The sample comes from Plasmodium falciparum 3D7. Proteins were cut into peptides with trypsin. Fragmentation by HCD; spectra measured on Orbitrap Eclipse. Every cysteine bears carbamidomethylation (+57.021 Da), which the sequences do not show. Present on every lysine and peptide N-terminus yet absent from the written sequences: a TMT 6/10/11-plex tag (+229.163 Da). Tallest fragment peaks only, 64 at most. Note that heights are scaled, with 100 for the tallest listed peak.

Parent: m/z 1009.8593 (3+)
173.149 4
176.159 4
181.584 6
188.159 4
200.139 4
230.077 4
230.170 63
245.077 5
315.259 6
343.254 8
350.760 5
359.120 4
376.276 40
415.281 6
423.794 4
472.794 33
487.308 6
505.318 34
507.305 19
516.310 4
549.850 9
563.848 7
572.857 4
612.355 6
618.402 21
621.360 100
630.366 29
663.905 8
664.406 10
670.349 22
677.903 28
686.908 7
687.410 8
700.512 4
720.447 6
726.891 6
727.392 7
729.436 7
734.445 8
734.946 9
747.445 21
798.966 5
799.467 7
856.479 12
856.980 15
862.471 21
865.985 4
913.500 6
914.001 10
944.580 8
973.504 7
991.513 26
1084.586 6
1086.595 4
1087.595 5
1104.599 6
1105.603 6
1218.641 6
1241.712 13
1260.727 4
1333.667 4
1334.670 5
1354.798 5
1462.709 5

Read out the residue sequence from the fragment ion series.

Precursor record: m/z 1009.8593 | charge 3+ | neutral mass 3026.556 Da.

y series | from C-terminus | start H2O + H+ (19.018):
y1 376.276: +357.258 = K(+229.16)
y2 505.318: +129.042 = E
y3 618.402: +113.084 = L/I
y4 747.445: +129.043 = E
y5 862.471: +115.026 = D
y6 991.513: +129.042 = E
y7 1104.599: +113.086 = L/I
y8 1218.641: +114.042 = N
y9 1333.667: +115.026 = D
y10 1462.709: +129.042 = E
MH+ - last y ion: 1564.85 = an unassigned stretch

b ladder, read from the N-terminal end, beginning with a proton (1.007):
b1 343.254: +342.247 = L/I with the terminal +229.16
b2 700.512: +357.258 = K(+229.16)
b4 944.580: +244.068 = perhaps D + E (order unknown)

b 944.580 plus y 1462.709 differs from the neutral mass plus two protons by 621.28 = an unassigned stretch

Reading, N- to C-terminus: LK[244.068][621.28]EDNLEDELEK (unresolved stretches are given as masses). L is written for L/I.

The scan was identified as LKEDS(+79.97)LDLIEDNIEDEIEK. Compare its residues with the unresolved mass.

ED accounts for the 244.068 gap (calc. 244.070).
S(+79.97)LDLI accounts for the 621.28 gap (calc. 621.277).
Total: 3026.556 Da calculated, 3026.556 Da from the precursor.

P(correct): 99%
Interpreted peaks: internal DN 230.077, cleaved tag 230.170, internal ED 245.077, a1 315.259, b1 343.254, b2^2 350.760, internal EDN 359.120, y1 376.276, b3^2 415.281, b4^2 472.794, y2-H2O 487.308, y2 505.318, b5-H3PO4^2 507.305, b6-H3PO4^2 563.848, y3 618.402, b7-H3PO4^2 621.360, b7^2 670.349, b8-H3PO4^2 677.903, b2 700.512, b8^2 726.891, b8^2 iso1 727.392, y4-H2O 729.436, b9-H3PO4^2 734.445, b9-H3PO4^2 iso1 734.946, y4 747.445, b10-H3PO4^2 798.966, b10-H3PO4^2 iso1 799.467, b11-H3PO4^2 856.479, b11-H3PO4^2 iso1 856.980, y5 862.471, b12-H3PO4^2 913.500, b12-H3PO4^2 iso1 914.001, b4 944.580, y6-H2O 973.504, y6 991.513, y7-H2O 1086.595, y7-H2O iso1 1087.595, y7 1104.599, y7 iso1 1105.603, y8 1218.641, b7-H3PO4 1241.712, y9 1333.667, y9 iso1 1334.670, b8-H3PO4 1354.798, y10 1462.709